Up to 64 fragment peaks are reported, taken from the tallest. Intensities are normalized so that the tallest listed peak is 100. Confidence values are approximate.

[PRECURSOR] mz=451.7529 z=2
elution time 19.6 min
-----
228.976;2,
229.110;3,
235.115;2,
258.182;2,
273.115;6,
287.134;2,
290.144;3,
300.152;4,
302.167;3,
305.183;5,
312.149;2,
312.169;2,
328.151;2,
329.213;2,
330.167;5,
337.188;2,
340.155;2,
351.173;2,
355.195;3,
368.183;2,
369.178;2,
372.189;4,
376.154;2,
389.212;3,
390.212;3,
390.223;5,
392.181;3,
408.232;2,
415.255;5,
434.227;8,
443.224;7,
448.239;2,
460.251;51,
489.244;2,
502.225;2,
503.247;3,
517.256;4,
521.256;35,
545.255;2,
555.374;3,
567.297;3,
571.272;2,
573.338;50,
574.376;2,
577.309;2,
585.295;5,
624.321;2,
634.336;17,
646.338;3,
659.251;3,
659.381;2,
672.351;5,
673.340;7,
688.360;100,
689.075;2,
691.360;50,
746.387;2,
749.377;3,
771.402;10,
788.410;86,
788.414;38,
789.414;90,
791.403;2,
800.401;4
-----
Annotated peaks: {"y2": 290.144, "y3": 389.212, "y4": 460.251, "y5": 573.338, "y6": 688.360, "y7": 789.414, "b3": 330.167, "y2-NH3": 273.115, "y3-NH3": 372.189, "y4-NH3": 443.224, "y7-H2O": 771.402, "b3-H2O": 312.149, "a3": 302.167, "DIA internal": 300.152}
Rank 1: ITDIAVDR
Confidence in the match: confident, 99%
Other possibilities: n/a
Mods: none
Theoretical neutral mass: 901.4869 Da
Error: +4.8 ppm
Intensity explained: 49%
Bonds covered: 6 of 7
From protein: 3-isopropylmalate dehydratase large subunit (leuC, Q57AZ0)
Residues: 337-344
Species: Brucella abortus
Stretches of unproven order: D7-R8
Probably mixed in: LPGISESAK/2 at m/z 451.25, with y3 305.183, y4 434.227, y5 521.256, y6 634.336, y7 691.360, y8 788.414

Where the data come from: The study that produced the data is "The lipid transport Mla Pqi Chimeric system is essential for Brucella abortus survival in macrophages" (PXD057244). This one is from Brucella abortus. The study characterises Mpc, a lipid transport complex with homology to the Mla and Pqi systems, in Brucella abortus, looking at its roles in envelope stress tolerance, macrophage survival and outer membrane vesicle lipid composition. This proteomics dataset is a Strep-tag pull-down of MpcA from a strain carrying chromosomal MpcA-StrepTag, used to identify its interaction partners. Digested with trypsin. Measured on timsTOF Pro.